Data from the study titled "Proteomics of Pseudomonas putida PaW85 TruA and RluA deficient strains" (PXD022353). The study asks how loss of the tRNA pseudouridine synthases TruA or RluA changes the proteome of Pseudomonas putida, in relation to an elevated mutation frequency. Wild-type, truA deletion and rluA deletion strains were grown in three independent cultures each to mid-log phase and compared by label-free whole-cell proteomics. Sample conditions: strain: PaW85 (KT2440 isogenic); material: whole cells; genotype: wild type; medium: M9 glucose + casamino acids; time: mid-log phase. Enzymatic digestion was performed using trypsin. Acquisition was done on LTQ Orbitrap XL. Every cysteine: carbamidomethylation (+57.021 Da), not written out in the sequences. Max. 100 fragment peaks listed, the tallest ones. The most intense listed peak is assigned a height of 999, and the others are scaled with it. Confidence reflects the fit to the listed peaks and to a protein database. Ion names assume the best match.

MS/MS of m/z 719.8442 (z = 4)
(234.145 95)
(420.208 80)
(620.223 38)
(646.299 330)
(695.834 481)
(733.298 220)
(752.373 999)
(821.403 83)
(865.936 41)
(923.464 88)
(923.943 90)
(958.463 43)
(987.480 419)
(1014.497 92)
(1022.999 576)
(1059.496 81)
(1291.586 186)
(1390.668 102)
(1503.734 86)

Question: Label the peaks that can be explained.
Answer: 234.145 (y2), 420.208 (y4), 821.403 (y8), 958.463 (y9), 1059.496 (y10), 1291.586 (y12), 646.299 (y12++), 1390.668 (y13), 695.834 (y13++), 1503.734 (y14), 752.373 (y14++), 865.936 (y16++), 923.464 (y17++), 987.480 (y19++), 1022.999 (y20++), 620.223 (b7), 733.298 (b8), 1014.497 (y20-NH3++)

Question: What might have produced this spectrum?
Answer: GMGGAMDLVAGADNIIVTMTHASKDGESK (0.99)

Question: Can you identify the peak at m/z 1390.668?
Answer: m/z 1390.668 is y13: the last 13 residues (VTMTHASKDGESK), charge 1+.

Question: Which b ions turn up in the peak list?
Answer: b7 and b8.